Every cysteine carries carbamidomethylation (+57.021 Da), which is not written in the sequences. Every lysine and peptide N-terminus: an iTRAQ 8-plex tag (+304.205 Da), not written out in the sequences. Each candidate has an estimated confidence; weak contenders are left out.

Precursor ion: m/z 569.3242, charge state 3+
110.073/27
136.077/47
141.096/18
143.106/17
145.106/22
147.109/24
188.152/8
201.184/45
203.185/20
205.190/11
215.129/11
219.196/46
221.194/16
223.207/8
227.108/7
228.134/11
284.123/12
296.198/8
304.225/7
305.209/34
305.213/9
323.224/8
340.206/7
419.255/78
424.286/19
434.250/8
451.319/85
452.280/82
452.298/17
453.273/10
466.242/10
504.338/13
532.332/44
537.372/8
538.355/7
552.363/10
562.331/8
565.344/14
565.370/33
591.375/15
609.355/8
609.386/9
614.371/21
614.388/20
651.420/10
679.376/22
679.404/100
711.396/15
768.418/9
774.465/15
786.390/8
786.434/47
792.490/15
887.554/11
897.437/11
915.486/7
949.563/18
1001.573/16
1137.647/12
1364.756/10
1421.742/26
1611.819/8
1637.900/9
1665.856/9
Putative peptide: FINIQGDYK
Estimated confidence: 0.99
Not ruled out: n/a
Modifications: only the fixed ones; Calculated mass: 1704.9660 Da; Error: -8.9 ppm; Explained intensity: 38%; Organism: Arachis hypogaea; Observed mass: 1704.951 Da; Order not fixed by the main ion series: G6-D7
What each peak is:
imm(Y) 136.077
intact tag 305.213
a1 424.286
y1 451.319
b1 452.280
a2 537.372
b2 565.370
y2 614.388
a3 651.420
b3 679.404
y3-18 711.396
y4-18 768.418
y4 786.434
b4 792.490

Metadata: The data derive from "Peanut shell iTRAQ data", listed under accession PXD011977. The biological source of the sample is Arachis hypogaea. Proteolysis was carried out with trypsin. The mass spectrometer used for acquisition was TripleTOF 5600.